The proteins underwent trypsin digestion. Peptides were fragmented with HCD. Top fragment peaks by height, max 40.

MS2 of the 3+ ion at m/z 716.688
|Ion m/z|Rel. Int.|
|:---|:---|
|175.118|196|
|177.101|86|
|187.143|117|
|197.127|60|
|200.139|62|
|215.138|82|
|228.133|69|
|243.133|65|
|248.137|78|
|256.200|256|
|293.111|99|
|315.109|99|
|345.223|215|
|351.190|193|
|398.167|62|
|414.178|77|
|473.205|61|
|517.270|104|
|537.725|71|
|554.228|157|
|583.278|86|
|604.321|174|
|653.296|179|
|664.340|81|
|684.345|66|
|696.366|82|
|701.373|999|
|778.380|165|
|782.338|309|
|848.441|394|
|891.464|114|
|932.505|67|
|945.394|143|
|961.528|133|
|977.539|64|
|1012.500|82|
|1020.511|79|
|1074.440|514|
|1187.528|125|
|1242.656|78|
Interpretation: GSSH(+57.02)QVEYEILFPGC(+57.02)VLR [0.50]; else (+57.02)-GSSHQVEYEILFPGC(+57.02)VLR [0.20]
Explained peaks for the leading candidate:
* 175.118 = y(1)
* 604.321 = y(5)
* 701.373 = y(6)
* 351.190 = y(6)²⁺
* 848.441 = y(7)
* 961.528 = y(8)
* 554.228 = b(5)
* 653.296 = b(6)
* 782.338 = b(7)
* 945.394 = b(8)
* 473.205 = b(8)²⁺
* 1074.440 = b(9)
* 537.725 = b(9)²⁺
* 1187.528 = b(10)
* 684.345 = y(6)-NH3
* 200.139 = internal-QV-CO
* 215.138 = internal-EI-CO
* 228.133 = internal-QV
* 243.133 = internal-EI
* 293.111 = internal-EY
* 315.109 = internal-PGC(+57.02)
* 414.178 = internal-PGC(+57.02)V